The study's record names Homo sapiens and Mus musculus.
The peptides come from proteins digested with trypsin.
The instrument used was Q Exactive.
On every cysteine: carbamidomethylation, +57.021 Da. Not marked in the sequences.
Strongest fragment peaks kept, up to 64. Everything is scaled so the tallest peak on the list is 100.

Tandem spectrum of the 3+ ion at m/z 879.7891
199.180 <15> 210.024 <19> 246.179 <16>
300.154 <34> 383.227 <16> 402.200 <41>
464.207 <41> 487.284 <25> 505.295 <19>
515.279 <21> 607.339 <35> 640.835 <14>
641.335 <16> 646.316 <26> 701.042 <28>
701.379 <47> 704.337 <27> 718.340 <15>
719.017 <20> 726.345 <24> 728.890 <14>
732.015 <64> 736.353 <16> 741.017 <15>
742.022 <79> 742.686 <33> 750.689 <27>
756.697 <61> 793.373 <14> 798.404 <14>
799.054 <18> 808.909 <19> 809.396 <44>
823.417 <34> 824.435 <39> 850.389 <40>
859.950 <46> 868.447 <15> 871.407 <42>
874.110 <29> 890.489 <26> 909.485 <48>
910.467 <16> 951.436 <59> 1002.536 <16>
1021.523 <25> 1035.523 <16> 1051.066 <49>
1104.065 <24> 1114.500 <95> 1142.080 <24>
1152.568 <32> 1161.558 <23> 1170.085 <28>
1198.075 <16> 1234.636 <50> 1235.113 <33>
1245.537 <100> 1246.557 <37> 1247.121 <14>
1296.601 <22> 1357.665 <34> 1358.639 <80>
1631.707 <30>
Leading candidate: GIEMSEVRLNLDKMMEQKSTAVK - 90%
Error: +4.5 ppm; Backbone bonds with an ion: 9 of 22; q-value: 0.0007; Protein match: Dihydrolipoyl dehydrogenase, mitochondrial (DLD, P09622); Protein positions: 110-132; Organism: Homo sapiens; Order not shown by the fragments: G1-E3, S5-R8, L9-D12, E16-K18, S19-A21, V22-K23
What each peak is:
246.179 y2
505.295 y5
890.489 y8
1021.523 y9
1152.568 y10
640.835 y11++
868.447 y15++
1104.065 y19++
300.154 b3
1357.665 b12
808.909 b14++
487.284 y5-H2O
874.110 parent-NH3+++
641.335 y11++ isotope